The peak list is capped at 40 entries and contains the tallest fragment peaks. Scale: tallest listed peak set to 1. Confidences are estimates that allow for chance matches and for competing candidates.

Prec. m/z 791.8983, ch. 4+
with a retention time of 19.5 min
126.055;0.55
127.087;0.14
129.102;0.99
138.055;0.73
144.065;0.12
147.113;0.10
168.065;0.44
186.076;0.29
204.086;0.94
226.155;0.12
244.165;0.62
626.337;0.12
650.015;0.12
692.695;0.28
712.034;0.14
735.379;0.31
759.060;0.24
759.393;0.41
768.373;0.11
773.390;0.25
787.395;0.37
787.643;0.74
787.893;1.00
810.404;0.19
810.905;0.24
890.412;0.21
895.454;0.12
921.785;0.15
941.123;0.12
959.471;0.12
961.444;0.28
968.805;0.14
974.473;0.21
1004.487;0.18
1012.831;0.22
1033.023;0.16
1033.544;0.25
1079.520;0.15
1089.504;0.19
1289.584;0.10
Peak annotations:
y1-18: 129.102
y1: 147.113
y2-18: 226.155
y2: 244.165
b18(3+): 692.695
b20(3+): 735.379
b21(3+): 759.060
b21(3+) M+1: 759.393
y15(2+): 773.390
parent-18(4+): 787.395
parent-17(4+): 787.643
parent-17(4+) M+1: 787.893
b14(2+): 810.404
b14(2+) M+1: 810.905
y8: 890.412
b25(3+): 921.785
y18(2+): 959.471
y9: 961.444
b27(3+): 974.473
y28(3+): 1012.831
y11: 1089.504
y13: 1289.584
Assignment: KGYNVNDEKAKEKDKKAEGAATEEEGTPK (prob. 90%)
PTMs: none | Chemical formula: C133H218N38O51 | Theoretical neutral mass: 3163.5633 Da | Share of listed intensity explained: 60% | Backbone bonds with an ion: 10 of 28 | Source protein: Brain acid soluble protein 1 (BASP1, P80723) | Position in protein: 10-38 | Stretches of unproven order: G2-K11, E12-D14, A17-E18, G19-A20, T22-E25, G26-T27

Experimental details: Source organism: Homo sapiens. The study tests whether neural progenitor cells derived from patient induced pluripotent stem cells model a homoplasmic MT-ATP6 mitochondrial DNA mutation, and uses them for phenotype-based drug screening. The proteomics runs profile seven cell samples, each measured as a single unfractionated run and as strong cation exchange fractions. The proteins were cleaved with trypsin. The peptide ions were fragmented by HCD.